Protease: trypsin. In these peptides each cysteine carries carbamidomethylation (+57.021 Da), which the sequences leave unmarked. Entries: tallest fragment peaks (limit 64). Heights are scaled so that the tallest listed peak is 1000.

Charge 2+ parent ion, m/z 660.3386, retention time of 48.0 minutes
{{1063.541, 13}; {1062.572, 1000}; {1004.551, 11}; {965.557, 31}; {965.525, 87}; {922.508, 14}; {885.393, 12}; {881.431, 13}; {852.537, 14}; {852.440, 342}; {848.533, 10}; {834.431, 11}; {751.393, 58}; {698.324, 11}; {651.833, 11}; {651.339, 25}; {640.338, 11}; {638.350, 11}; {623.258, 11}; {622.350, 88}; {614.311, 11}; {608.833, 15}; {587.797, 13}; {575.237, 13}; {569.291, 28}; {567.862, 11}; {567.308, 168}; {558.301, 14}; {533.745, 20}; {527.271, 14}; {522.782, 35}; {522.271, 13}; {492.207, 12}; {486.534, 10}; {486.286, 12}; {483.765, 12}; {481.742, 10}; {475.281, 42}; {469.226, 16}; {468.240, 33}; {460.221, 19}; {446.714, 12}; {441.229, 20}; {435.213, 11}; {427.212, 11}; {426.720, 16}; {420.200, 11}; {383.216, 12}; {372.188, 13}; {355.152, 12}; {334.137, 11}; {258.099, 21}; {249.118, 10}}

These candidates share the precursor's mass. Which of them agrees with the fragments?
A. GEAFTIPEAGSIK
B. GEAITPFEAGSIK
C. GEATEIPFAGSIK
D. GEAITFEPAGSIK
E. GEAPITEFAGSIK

E, which is GEAPITEFAGSIK. Matches (b and y ions) = 3 for A, 5 for B, 5 for C, 3 for D and 11 for E.

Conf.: very high, 99%
What each peak is: y5 (475.281), y6 (622.350), y7 (751.393), y8 (852.440), y8^2 (426.720), y9 (965.525), y10 (1062.572), y11^2 (567.308), b4 (355.152), b5 (468.240), b6 (569.291), b7 (698.324), y8-H2O (834.431), y10-H2O^2 (522.782), y11-H2O^2 (558.301), precursor-H2O^2 (651.339), precursor-NH3^2 (651.833), internal PITE (441.229)